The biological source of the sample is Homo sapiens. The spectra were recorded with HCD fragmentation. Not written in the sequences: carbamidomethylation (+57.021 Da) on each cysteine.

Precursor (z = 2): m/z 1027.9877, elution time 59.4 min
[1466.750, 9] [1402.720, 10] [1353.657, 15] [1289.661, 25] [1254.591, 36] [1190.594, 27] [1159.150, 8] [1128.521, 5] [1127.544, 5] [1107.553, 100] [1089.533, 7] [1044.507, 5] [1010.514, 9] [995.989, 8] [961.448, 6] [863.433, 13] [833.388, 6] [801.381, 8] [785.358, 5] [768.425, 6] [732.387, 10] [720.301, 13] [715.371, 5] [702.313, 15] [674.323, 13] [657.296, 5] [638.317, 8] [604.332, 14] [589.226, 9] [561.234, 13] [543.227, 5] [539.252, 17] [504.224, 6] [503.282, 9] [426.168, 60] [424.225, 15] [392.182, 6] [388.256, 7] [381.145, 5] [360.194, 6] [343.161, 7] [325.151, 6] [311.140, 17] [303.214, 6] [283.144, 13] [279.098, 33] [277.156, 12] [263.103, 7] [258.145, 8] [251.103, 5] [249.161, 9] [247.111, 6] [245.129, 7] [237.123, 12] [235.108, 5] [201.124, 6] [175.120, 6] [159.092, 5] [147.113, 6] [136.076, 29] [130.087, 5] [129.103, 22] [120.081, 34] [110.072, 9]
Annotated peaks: 120.081: imm. F, 129.103: y1-H2O, 130.087: y1-NH3, 136.076: imm. Y, 147.113: y1, 235.108: internal-DF-CO, 245.129: internal-PF, 247.111: internal-VM(+15.99), 249.161: internal-YL-CO, 251.103: a2, 258.145: y2-NH3, 263.103: internal-DF, 277.156: internal-YL, 279.098: b2, 283.144: internal-FY-CO, 311.140: internal-FY, 360.194: internal-LVM(+15.99), 388.256: y3, 424.225: internal-FYL, 426.168: b3, 503.282: y4, 539.252: internal-DFYL, 561.234: a4, 589.226: b4, 604.332: y5, 674.323: a5, 702.313: b5, 715.371: y6-NH3, 720.301: internal-PFMQTD, 732.387: y6, 801.381: b6, 863.433: y7, 995.989: precursor-CH4SO++, 1010.514: y8, 1089.533: y9-H2O, 1107.553: y9, 1190.594: y10-CH4SO, 1254.591: y10, 1289.661: y11-CH4SO, 1353.657: y11, 1466.750: y12
Best match: YDFYLVM(+15.99)PFMQTDLQK
Probability correct: 99%
Modified residues: oxidation on M7
Formula: C96H139N19O27S2
Intensity explained: 82%
Species: Homo sapiens
Precursor neutral mass: 2053.961 Da